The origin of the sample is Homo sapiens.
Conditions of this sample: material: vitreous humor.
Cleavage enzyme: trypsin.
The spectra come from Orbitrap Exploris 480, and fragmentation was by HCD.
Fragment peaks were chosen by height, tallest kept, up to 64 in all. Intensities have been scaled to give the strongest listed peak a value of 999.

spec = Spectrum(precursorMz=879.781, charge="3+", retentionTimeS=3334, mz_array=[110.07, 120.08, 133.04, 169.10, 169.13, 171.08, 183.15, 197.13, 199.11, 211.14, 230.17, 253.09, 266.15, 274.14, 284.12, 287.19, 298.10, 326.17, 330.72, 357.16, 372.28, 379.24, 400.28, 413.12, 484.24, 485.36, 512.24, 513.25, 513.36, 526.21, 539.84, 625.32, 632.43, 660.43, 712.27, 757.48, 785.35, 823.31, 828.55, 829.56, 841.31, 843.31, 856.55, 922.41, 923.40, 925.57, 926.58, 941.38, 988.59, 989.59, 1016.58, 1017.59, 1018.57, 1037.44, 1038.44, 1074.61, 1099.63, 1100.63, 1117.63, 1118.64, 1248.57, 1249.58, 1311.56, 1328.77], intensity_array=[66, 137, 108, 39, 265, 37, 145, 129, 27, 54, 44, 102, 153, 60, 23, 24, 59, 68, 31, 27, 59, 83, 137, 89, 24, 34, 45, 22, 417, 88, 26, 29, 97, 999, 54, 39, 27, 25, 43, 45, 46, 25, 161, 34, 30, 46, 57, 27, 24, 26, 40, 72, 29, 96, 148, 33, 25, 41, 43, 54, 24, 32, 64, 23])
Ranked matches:
  [+229.1629]-GLLFPVC[+57.0215]TPLPVEGELC[+57.0215]HDPAS - 0.90
Formula: C115[13C]4H186N27[15N]O35S2
Theoretical neutral mass: 2636.3181 Da
Bond coverage: 9 of 21
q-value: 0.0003
Organism: Homo sapiens
Observed mass: 2636.321 Da
Cleavage: one end was not made by the enzyme
What each peak is: imm. H = 110.07; imm. F = 120.08; imm. C(cam) = 133.04; int. PA = 169.10; int. PV-28 = 169.13; int. PL-28 = 183.15; int. PV = 197.13; int. TP = 199.11; int. PL = 211.14; tag ion = 230.17; int. HD = 253.09; y3 = 274.14; int. DPA = 284.12; b1 = 287.19; int. C[+57.0215]H = 298.10; int. PVE = 326.17; a2 = 372.28; b2 = 400.28; int. C[+57.0215]HD = 413.12; a3 = 485.36; int. PVEGE = 512.24; b3 = 513.36; int. PVEGEL = 625.32; a4 = 632.43; b4 = 660.43; b5 = 757.48; a6 = 828.55; a6 13C = 829.56; b6 = 856.55; a7 = 988.59; a7 13C = 989.59; b7 = 1016.58; b8-18 = 1099.63; b8 = 1117.63; b8 13C = 1118.64